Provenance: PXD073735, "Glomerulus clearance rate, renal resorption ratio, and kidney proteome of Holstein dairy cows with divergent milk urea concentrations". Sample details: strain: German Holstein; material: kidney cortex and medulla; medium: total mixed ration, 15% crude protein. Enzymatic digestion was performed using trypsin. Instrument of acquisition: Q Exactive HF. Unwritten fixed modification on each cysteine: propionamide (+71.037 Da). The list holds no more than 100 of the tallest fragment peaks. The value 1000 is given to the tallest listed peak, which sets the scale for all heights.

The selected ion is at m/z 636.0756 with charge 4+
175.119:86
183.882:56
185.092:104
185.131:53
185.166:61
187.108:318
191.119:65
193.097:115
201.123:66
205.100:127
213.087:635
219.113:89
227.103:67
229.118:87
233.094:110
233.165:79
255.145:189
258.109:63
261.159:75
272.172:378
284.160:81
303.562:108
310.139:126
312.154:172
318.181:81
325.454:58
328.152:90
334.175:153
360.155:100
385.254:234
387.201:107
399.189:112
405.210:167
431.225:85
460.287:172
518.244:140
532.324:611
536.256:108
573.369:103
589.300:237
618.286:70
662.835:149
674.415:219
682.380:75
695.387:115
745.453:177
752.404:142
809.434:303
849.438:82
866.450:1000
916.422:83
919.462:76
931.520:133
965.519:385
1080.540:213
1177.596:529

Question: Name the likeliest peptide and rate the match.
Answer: SVFAMPETAIGLFPDVGGGYFLPR
Probability: 99%

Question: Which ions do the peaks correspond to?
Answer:
175.119	y1+
185.092	PD-CO internal
187.108	b2+
191.119	FA-CO internal
213.087	PD internal
219.113	FA internal
227.103	PE internal
233.165	LF-CO internal
255.145	y2-NH3+
261.159	LF internal
272.172	y2+
310.139	PET-H2O internal
312.154	PDV internal
318.181	VFA internal
328.152	PET internal
334.175	b3+
360.155	FPD internal
385.254	y3+
387.201	b4-H2O+
399.189	PETA internal
405.210	b4+
518.244	b5-H2O+
532.324	y4+
536.256	b5+
589.300	y11++
662.835	y12++
695.387	y5+
752.404	y6+
809.434	y7+
866.450	y8+
916.422	b9-H2O+
965.519	y9+
1080.540	y10+
1177.596	y11+
Probably mixed in: TMVEFLEQGEATLSVVR, 3+, precursor 636.99. Ions: b2+ 233.094, y4+ 460.287, y5+ 573.369, y6+ 674.415, y7+ 745.453, y9+ 931.520